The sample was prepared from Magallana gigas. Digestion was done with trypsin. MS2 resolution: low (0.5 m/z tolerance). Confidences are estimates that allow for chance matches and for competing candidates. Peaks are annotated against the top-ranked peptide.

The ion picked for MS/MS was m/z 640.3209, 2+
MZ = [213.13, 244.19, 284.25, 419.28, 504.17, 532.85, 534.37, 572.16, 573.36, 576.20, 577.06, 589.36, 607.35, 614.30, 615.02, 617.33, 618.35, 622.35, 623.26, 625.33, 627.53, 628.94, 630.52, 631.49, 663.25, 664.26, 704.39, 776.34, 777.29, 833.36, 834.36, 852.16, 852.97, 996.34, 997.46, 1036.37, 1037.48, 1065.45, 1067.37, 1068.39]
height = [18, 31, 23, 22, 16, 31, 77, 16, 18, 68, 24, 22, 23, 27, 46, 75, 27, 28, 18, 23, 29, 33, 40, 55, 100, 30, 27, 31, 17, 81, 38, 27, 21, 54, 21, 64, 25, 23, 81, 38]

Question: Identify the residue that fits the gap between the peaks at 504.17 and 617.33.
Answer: With a residue mass of 113.08, leucine or isoleucine (L/I) matches the gap of 113.16.

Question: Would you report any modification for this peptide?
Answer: Yes, report carbamidomethylation on C9.

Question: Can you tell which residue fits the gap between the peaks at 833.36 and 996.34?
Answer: The separation is 162.98, consistent with tyrosine (Y) at residue mass 163.06.

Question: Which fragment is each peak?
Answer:
mz,ion
244.19,y2 +PK
576.20,y5 +GC(+57.02)D
663.25,y6 +S
776.34,y7 +I
833.36,y8 +G
996.34,y9 +Y
1067.37,y10 +A
534.37,y10 2+
213.13,b2 +LV
284.25,b3 +A
504.17,b5 +YG
617.33,b6 +I
704.39,b7 +S
1036.37,b10 +GC(+57.02)D
419.28,a4
589.36,a6
631.49,precursor-H2O 2+
577.06,y5 isotope
618.35,b6 isotope
664.26,y6 isotope
777.29,y7 isotope
834.36,y8 isotope
997.46,y9 isotope
1037.48,b10 isotope
1068.39,y10 isotope

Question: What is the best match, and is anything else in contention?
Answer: LVAYGISGC(+57.02)DPK
Assignment confidence: almost certain, 99%

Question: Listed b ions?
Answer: b2, b3, b5, b6, b7 and b10.